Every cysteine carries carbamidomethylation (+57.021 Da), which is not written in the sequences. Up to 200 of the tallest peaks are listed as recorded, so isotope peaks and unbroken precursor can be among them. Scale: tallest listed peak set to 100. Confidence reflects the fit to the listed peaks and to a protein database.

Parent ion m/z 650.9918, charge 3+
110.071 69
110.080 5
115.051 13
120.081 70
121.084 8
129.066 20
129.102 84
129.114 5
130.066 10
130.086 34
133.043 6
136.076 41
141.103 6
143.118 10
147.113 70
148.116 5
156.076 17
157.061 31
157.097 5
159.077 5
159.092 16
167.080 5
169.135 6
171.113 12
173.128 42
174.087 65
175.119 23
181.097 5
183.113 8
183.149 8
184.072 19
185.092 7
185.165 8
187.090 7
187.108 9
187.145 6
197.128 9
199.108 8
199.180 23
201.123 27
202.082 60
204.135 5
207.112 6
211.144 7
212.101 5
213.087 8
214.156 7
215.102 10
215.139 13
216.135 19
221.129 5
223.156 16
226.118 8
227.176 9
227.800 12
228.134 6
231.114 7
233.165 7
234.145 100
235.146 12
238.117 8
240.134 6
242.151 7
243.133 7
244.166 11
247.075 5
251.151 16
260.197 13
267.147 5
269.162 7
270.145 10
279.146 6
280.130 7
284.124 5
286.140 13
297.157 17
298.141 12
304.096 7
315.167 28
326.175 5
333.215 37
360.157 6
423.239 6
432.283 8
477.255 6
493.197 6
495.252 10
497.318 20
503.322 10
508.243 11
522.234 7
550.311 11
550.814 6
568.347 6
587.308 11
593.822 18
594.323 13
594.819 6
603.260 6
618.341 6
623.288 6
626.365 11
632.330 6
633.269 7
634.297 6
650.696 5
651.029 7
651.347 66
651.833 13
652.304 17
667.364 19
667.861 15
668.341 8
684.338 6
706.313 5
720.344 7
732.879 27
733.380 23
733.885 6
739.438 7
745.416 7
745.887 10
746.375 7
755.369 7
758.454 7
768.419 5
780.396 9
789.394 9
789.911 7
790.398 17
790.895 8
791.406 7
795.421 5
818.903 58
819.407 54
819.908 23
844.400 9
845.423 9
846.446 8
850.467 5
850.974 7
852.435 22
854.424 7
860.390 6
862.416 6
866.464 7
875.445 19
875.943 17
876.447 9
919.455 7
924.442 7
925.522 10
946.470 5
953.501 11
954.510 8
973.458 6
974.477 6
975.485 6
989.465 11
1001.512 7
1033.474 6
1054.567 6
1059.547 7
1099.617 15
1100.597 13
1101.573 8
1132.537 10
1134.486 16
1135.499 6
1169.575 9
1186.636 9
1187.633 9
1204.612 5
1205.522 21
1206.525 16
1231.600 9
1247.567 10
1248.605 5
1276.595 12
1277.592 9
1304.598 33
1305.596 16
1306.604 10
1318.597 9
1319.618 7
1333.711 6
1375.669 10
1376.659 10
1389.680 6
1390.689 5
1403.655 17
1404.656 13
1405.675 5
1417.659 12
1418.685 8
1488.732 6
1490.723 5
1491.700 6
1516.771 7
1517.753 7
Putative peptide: NSLGDMFSPIRDDAVVSK
Posterior probability: 0.99
Calculated mass: 1949.9517 Da | Precursor mass error: +1.0 ppm | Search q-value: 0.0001 | From protein: Protein NEDD1 (Nedd1, P33215) | Precursor neutral mass: 1949.954 Da
Peak assignments:
147.113 y1
234.145 y2
333.215 y3
432.283 y4
503.322 y5
618.341 y6
1099.617 y10
550.311 y10^2+
1186.636 y11
593.822 y11^2+
1333.711 y12
667.364 y12^2+
732.879 y13^2+
790.398 y14^2+
818.903 y15^2+
875.445 y16^2+
202.082 b2
315.167 b3
129.102 y1-18
130.086 y1-17
216.135 y2-18
184.072 b2-18
297.157 b3-18
298.141 b3-17
174.087 a2
143.118 int LG-28
157.097 int SP-28
167.080 int SP-18
171.113 int LG
173.128 int SL-28
183.113 int SL-18
183.149 int PI-28
185.092 int SP
187.108 int VS
201.123 int SL
211.144 int PI
247.075 int DM
286.140 int LGD
304.096 int GDM
668.341 int PIRDDA
120.081 imm(F)
129.114 imm(R)
121.084 imm(F) iso1
148.116 y1 iso1
235.146 y2 iso1
550.814 y10^2+ iso1
594.323 y11^2+ iso1
667.861 y12^2+ iso1
733.380 y13^2+ iso1
733.885 y13^2+ iso2
790.895 y14^2+ iso1
819.407 y15^2+ iso1
819.908 y15^2+ iso2
875.943 y16^2+ iso1
876.447 y16^2+ iso2
1187.633 y11 iso1

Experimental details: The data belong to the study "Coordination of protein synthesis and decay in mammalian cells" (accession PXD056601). Species of origin: Mus musculus. Digestion enzyme: trypsin. Instrument: Orbitrap Exploris 480, HCD.